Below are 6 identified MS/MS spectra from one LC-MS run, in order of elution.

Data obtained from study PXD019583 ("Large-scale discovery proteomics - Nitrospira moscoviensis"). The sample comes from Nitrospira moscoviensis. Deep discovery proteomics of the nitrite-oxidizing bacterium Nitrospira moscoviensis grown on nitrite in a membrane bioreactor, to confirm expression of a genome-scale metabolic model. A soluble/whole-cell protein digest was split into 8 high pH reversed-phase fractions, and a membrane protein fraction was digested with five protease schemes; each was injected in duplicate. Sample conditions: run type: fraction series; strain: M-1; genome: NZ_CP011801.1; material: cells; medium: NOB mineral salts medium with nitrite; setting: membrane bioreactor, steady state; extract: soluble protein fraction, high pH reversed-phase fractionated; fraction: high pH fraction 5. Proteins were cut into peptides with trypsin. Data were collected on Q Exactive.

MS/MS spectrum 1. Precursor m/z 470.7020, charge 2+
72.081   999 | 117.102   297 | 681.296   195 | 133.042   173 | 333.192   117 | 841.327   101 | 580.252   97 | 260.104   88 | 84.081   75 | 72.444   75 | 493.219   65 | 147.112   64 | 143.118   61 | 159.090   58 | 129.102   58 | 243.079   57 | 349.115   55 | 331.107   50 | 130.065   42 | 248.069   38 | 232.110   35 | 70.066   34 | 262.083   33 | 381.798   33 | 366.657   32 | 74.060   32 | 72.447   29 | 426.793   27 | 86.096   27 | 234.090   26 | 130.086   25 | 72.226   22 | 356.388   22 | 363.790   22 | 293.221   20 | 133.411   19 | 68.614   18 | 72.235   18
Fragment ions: immonium V 72.081, immonium T 74.060, immonium K-NH3 84.081, y1-H2O 129.102, y1-NH3 130.086, immonium C(cam) 133.042, y1 147.112, immonium W 159.090, a2 232.110, internal-C[Carbamidomethyl]T-CO 234.090, internal-SC[Carbamidomethyl] 248.069, b2 260.104, internal-C[Carbamidomethyl]T 262.083, internal-C[Carbamidomethyl]TS-H2O 331.107, y2 333.192, internal-C[Carbamidomethyl]TS 349.115, y3 493.219, y4 580.252, y5 681.296, y6 841.327
Peptide call: VC[Carbamidomethyl]TSC[Carbamidomethyl]WK, 0.99

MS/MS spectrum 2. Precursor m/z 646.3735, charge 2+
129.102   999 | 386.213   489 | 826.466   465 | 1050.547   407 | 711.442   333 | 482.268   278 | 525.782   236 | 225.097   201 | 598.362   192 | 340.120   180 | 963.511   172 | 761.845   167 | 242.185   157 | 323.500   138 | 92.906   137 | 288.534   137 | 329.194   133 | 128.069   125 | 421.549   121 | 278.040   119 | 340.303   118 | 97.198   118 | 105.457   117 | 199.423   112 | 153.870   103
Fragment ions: b2 242.185, y3 329.194, internal-SHD 340.120, y4 386.213, y9++ 482.268, y10++ 525.782, y6 598.362, y7 711.442, y8 826.466, y9 963.511, y10 1050.547
Peptide call: LKSHDLLVGPGR, 0.99

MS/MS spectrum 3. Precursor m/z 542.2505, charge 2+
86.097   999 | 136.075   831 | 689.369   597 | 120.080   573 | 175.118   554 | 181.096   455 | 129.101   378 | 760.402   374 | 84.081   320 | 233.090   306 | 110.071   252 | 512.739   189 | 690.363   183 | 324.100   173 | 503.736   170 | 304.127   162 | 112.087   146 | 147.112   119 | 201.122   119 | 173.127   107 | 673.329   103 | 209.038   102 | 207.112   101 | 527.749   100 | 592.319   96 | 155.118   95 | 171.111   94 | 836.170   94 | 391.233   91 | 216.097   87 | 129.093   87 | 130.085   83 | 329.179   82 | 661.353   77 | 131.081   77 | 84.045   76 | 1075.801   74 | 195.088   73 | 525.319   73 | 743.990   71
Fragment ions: immonium R-NH3 112.087, immonium F 120.080, immonium Y 136.075, y1 175.118, b2 324.100, y6 592.319, y7 689.369, y8 760.402
Peptide call: YC[Carbamidomethyl]APGGFGVR, 0.90

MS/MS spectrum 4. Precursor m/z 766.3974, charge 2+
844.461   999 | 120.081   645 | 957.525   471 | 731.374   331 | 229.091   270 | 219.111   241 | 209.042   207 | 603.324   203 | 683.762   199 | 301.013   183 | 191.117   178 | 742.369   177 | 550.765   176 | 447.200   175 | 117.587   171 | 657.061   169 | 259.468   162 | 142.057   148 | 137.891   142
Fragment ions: immonium F 120.081, a2 191.117, b2 219.111, internal-NN 229.091, b4 447.200, y5 603.324, y6 731.374, y7 844.461
Peptide call: FANNQIIQNVNTR, 0.90

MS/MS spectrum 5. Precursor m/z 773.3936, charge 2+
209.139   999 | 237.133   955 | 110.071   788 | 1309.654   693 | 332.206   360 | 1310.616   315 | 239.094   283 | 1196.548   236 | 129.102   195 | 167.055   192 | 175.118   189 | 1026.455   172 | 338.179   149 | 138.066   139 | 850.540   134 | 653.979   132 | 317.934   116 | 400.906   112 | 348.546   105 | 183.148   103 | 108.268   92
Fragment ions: immonium H 110.071, y1 175.118, a2 209.139, b2 237.133, b3-H2O 332.206, y2 338.179, y8 1026.455, y10 1196.548, y11 1309.654
Peptide call: HVLAVTQAVC[Carbamidomethyl]EYR, 0.90

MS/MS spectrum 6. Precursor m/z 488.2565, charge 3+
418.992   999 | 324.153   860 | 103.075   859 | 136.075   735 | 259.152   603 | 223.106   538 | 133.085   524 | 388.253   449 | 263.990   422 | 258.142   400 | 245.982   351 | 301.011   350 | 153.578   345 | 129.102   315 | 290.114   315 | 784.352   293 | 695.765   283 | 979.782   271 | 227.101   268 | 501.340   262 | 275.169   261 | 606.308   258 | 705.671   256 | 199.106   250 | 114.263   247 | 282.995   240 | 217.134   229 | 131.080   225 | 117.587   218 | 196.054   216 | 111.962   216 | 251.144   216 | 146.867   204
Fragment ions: y1-H2O 129.102, immonium Y 136.075, a2 223.106, y2-NH3 258.142, y2 275.169, internal-SAM 290.114, internal-PPE 324.153, y3 388.253, y4 501.340
Peptide call: YSPPEVSAMILQK, 0.90